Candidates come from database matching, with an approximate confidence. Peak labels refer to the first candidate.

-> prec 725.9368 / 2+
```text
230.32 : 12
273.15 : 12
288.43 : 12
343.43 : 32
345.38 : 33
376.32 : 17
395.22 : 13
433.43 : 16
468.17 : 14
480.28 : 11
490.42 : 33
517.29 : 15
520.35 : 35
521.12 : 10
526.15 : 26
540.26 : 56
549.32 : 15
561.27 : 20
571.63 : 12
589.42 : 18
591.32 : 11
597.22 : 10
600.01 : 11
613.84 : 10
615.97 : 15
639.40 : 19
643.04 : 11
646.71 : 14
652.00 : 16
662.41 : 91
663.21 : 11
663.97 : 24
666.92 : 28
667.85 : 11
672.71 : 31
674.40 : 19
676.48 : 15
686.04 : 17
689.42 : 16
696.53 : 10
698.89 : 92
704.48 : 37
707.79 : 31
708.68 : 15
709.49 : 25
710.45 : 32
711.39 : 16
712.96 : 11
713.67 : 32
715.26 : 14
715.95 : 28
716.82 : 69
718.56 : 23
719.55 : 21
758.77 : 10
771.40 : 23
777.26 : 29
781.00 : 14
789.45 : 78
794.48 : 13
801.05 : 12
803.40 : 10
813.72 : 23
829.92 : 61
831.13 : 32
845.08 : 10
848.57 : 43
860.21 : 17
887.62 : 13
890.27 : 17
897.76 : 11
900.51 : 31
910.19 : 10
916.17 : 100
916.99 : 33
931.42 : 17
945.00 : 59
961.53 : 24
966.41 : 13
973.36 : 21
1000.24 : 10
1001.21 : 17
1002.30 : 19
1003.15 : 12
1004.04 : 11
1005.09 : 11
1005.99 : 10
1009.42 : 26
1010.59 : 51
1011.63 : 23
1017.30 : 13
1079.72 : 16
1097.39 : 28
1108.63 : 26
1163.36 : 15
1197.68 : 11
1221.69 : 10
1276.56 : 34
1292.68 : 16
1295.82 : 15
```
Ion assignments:
b1: 343.43
y1: 376.32
y2: 433.43
b2: 490.42
y3: 520.35
b3: 561.27
y4: 591.32
y5: 662.41
b4: 674.40
prec-H2O 2+: 716.82
b5-H2O: 771.40
y6: 777.26
b5: 789.45
b7: 931.42
y8: 961.53
y9: 1108.63
Matches: {"[TMT6plex]-LFALDAASGK[TMT6plex]": "99%"}
Formula: C61[13C]8H113N13[15N]2O18 | Theoretical neutral mass: 1449.8597 Da | Mass error: -0.5 ppm | Bond coverage: 9 of 9 | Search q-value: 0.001

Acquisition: Proteins were proteolysed with trypsin. Instrument = Orbitrap Fusion Lumos; fragmentation = CID. Low-resolution MS/MS; allow 0.5 m/z on fragment masses.